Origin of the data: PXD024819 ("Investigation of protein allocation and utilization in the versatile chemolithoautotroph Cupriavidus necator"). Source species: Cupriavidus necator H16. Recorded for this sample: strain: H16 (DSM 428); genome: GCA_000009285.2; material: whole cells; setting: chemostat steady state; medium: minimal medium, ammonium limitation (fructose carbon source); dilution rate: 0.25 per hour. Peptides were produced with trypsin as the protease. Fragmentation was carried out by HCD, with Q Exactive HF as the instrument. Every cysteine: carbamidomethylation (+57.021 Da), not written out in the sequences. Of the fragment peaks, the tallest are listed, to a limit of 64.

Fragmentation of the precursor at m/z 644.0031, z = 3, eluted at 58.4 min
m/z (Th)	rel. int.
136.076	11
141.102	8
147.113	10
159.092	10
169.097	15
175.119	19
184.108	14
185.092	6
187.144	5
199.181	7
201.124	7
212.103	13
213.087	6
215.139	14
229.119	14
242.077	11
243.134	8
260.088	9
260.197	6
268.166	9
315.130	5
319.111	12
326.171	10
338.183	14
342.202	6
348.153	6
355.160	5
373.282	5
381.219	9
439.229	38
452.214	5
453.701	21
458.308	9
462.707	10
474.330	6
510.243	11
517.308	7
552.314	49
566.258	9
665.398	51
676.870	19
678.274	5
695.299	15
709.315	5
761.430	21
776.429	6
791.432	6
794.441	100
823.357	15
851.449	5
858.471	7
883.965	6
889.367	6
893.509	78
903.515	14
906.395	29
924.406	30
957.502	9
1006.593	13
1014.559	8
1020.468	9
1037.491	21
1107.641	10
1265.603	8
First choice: NPPAGEEQTLVELITYR
Estimated probability: 0.98
Mods: none | Monoisotopic mass: 1928.9844 Da | Protein match: Aconitate hydratase B (acnB, Q0K3Q9) | Residues: 36-52 | Organism: Cupriavidus necator | Neutral mass: 1928.987 Da
Assigned peaks:
* 175.119 = y1
* 338.183 = y2
* 439.229 = y3
* 552.314 = y4
* 665.398 = y5
* 794.441 = y6
* 893.509 = y7
* 1006.593 = y8
* 1107.641 = y9
* 212.103 = b2
* 566.258 = b6
* 695.299 = b7
* 823.357 = b8
* 924.406 = b9
* 1037.491 = b10
* 1265.603 = b12
* 776.429 = y6-H2O
* 678.274 = b7-NH3
* 906.395 = b9-H2O
* 1020.468 = b10-NH3
* 184.108 = a2
* 141.102 = internal PA-CO
* 169.097 = internal PA
* 187.144 = internal TL-CO
* 201.124 = internal VE-CO
* 215.139 = internal TL
* 229.119 = internal VE
* 243.134 = internal EL
* 342.202 = internal LVE
* 355.160 = internal PAGE
* 452.214 = internal PPAGE
* 136.076 = Y immonium